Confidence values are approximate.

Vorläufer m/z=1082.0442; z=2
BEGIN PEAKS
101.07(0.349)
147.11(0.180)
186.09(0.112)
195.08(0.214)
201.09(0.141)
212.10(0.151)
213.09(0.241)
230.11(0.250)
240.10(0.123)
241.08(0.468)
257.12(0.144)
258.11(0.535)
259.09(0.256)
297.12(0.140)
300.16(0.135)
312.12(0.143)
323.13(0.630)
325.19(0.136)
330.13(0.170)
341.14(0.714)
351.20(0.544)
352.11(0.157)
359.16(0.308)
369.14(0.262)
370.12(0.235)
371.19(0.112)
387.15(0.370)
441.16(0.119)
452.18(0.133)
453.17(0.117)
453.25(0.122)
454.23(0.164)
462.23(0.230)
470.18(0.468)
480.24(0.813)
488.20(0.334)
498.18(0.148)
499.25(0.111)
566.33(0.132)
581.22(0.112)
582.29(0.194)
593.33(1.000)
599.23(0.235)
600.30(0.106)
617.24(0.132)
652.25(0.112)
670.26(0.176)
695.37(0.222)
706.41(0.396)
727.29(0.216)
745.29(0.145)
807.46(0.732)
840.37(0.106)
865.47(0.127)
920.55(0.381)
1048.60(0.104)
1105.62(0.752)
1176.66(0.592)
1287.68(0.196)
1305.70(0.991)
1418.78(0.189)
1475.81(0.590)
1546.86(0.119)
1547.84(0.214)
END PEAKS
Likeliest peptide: ETQEEAGIEAGQLTIIEGFK
Reliability: fairly confident, 95%
Modified residues: none
Molecular formula: C94H151N23O35
Monoisotopic mass: 2162.0743 Da
Intensity explained: 80%
Bonds covered: 16 of 19
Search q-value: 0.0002
Neutral mass: 2162.074 Da
Order not fixed by the main ion series: E1-Q3, G18-F19
Fragment assignments: 147.11 [y1], 351.20 [y3], 480.24 [y4], 593.33 [y5], 706.41 [y6], 807.46 [y7], 920.55 [y8], 1048.60 [y9], 1105.62 [y10], 1176.66 [y11], 1305.70 [y12], 1418.78 [y13], 1475.81 [y14], 1546.86 [y15], 359.16 [b3], 488.20 [b4], 617.24 [b5], 745.29 [b7], 462.23 [y4-H2O], 1287.68 [y12-H2O], 213.09 [b2-H2O], 341.14 [b3-H2O], 470.18 [b4-H2O], 599.23 [b5-H2O], 670.26 [b6-H2O], 727.29 [b7-H2O], 840.37 [b8-H2O], 186.09 [int GQ], 201.09 [int EA], 212.10 [int TQ-H2O], 230.11 [int TQ], 240.10 [int QE-H2O], 241.08 [int EE-H2O], 257.12 [int AGQ], 258.11 [int QE], 259.09 [int EE], 300.16 [int GIE], 312.12 [int EEA-H2O], 330.13 [int EEA], 369.14 [int QEE-H2O], 371.19 [int EAGI], 387.15 [int QEE], 101.07 [Q immonium]

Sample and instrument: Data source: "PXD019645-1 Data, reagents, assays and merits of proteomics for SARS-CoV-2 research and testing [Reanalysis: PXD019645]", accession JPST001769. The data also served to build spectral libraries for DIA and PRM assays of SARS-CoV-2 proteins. Peptides were generated by digestion with trypsin. The mass spectrometer used for acquisition was Orbitrap Fusion Lumos.